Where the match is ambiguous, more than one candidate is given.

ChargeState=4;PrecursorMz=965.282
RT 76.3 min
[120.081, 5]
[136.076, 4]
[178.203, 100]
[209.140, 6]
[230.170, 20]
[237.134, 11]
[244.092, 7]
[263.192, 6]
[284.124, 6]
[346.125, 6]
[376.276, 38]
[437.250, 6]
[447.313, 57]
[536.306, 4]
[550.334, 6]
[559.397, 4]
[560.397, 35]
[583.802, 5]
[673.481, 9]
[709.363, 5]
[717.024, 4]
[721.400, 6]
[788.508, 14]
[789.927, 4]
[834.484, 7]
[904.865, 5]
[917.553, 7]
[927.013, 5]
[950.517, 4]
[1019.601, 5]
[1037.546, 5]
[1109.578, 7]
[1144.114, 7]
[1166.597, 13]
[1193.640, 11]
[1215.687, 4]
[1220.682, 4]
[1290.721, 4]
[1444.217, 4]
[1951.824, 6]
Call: HVTVIGGGLM(+15.99)GAGIAQVAAATGHTVVLVDQTEDILAK(+229.16) [90%]
Modifications: oxidation on M10 and a TMT 6/10/11-plex tag on K37
Formula: C166[13C]4H286N45[15N]O53S
Intensity explained: 56%
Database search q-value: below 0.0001
Taxon: Mus musculus
Measured neutral mass: 3857.099 Da
Order not fixed by the main ion series: H1-V2, T3-V4, M10-A12, I14-T31
Peak annotations:
a2: 209.140
tag ion: 230.170
b2: 237.134
internal-DQ: 244.092
internal-TED: 346.125
y1: 376.276
b4: 437.250
y2: 447.313
b5: 550.334
y3: 560.397
b13^2: 583.802
y4: 673.481
b8: 721.400
y5: 788.508
b9: 834.484
y6: 917.553
b12: 1109.578
b13: 1166.597
b14-64: 1215.687

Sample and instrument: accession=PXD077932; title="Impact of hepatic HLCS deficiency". The sample under study is from Mus musculus. The peptides come from proteins digested with trypsin. Instrument = Orbitrap Fusion Lumos; fragmentation = HCD.